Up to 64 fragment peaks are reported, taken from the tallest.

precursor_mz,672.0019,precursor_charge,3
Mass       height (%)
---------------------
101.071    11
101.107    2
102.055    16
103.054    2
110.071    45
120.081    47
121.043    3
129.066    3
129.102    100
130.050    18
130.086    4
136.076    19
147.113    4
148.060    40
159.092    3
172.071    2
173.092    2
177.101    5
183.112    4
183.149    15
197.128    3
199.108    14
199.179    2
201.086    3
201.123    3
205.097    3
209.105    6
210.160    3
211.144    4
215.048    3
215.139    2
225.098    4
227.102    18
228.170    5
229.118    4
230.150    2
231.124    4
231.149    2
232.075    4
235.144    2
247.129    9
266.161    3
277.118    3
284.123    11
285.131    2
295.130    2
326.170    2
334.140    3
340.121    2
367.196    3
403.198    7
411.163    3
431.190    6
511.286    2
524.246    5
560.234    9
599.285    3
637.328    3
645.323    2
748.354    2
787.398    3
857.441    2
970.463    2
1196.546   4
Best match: KVPEGFEILAHSDICQVE
Chance of being right: 85%
Also possible: none of these, 15%
Modified residues: none
Formula: C89H140N22O29S
Explained intensity: 46%
Bonds covered: 5 of 17
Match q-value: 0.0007
Organism: Methanocaldococcus jannaschii
Termini: one end was not made by the enzyme
Peak labels:
y1	148.060
y2	247.129
b2	228.170
b5	511.286
b7	787.398
y1-H2O	130.050
y2-H2O	229.118
b2-H2O	210.160
b2-NH3	211.144
a1	101.107
int PEG	284.123
int VPE	326.170
int EGF	334.140
int AHSD	411.163
int PEGF	431.190
int PEGFE	560.234
Imm-Q	101.071
Imm-E	102.055
Imm-H	110.071
Imm-F	120.081

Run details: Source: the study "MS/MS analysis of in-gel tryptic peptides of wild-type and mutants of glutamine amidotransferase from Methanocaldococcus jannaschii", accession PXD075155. The sample was obtained from Methanocaldococcus jannaschii. Purified protein run on 12% SDS-PAGE, band cut out, reduced with DTT, in-gel trypsin digestion, C18 desalting; nanoLC (PepMap C18, 25 cm) Q Exactive HF, positive mode, data-dependent top-15 HCD MS/MS. Sample conditions: material: purified recombinant glutamine amidotransferase, in-gel tryptic peptides; genotype: D110N substitution. Digestion protease: trypsin. Spectrometer: Q Exactive HF.